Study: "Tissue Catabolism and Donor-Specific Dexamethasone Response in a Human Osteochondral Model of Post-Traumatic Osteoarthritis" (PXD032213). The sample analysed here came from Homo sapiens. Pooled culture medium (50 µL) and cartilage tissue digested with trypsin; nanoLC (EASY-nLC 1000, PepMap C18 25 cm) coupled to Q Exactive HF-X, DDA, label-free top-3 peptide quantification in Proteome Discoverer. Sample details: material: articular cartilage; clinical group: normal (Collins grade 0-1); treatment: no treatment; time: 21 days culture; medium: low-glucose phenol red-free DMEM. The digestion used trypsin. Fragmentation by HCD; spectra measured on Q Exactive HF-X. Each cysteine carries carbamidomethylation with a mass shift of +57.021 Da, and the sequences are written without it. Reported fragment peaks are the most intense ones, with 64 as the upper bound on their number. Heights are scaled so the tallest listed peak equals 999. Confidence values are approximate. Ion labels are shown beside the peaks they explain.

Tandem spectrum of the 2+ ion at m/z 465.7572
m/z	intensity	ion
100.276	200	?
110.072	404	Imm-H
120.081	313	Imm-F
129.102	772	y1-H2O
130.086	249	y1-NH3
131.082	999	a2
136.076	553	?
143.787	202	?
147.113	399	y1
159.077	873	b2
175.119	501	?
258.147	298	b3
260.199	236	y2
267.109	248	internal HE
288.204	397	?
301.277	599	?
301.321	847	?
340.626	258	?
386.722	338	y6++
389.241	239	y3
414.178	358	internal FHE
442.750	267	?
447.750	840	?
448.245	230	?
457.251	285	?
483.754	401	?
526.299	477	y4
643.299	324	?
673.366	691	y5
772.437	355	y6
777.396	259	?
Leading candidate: SAVFHEIK
Match confidence: confident
Not ruled out: none found
Precursor error: +3.0 ppm
Matched intensity: 54%
Bond coverage: 6 of 7
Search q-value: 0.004
Source protein: Cartilage intermediate layer protein 1 (CILP, O75339)
Position in protein: 562-569